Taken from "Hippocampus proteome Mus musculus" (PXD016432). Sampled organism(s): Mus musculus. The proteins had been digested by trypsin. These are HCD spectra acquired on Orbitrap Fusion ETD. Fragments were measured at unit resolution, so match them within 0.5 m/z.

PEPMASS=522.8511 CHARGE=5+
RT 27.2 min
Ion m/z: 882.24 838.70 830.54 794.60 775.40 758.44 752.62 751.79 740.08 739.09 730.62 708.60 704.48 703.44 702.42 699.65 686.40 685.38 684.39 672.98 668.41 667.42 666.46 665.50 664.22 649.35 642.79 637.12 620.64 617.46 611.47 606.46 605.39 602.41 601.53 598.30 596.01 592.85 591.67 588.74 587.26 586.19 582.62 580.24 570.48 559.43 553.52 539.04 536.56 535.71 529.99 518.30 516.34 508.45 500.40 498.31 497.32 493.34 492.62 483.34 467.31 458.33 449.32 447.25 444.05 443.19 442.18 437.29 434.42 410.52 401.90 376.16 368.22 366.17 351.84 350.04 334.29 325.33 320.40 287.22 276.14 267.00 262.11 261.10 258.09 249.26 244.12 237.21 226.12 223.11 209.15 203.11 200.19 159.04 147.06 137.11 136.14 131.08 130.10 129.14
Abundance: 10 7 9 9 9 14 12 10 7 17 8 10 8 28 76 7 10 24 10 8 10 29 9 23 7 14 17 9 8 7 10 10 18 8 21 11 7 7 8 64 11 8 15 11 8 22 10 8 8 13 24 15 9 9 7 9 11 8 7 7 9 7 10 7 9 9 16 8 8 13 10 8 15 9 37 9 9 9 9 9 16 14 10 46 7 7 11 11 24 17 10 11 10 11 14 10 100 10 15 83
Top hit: MVHETSYSAQFKGEANKPSAADNK, very high, 99%
Calculated monoisotopic mass: 2609.2180 Da; Precursor mass error: +0.4 ppm; Bond coverage: 17 of 23; Neutral mass: 2609.219 Da
Fragment annotation:
129.14 → y1-18
136.14 → immonium Y
147.06 → y1
244.12 → y2-17
249.26 → b4^2
261.10 → y2
351.84 → y7^2
368.22 → b3
376.16 → y3
447.25 → y4
497.32 → b4
518.30 → y5
588.74 → y17^3
598.30 → b5
601.53 → y12^2
605.39 → y6
665.50 → y13^2
684.39 → y7-18
685.38 → b6
686.40 → b6 13C
702.42 → y7
703.44 → y7 13C
739.09 → y14^2
830.54 → y8
838.70 → y16^2